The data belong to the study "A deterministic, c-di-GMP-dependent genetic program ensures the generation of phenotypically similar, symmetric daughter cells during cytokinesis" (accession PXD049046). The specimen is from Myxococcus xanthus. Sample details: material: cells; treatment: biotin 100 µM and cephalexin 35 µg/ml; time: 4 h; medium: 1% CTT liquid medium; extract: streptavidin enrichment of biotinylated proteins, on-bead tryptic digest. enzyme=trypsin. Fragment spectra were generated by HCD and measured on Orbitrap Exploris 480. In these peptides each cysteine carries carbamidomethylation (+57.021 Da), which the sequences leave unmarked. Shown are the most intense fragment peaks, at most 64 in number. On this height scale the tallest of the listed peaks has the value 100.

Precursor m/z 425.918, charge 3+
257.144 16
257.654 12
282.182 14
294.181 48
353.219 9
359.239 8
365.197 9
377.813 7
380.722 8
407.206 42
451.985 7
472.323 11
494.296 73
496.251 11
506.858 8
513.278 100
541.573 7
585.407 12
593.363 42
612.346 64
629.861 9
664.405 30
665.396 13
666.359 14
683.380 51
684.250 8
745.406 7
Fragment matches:
294.18	y2
494.30	y4
593.36	y5
664.41	y6
513.28	b4
257.14	b4++
612.35	b5
683.38	b6
496.25	b4-NH3
666.36	b6-NH3
Match: QRLDVAVSLFK
Chance of being right: 0.99
Modifications: none | Explained intensity: 70% | Cleavages seen: 5 of 10 | Stretches of unproven order: Q1-D4, S8-L9, F10-K11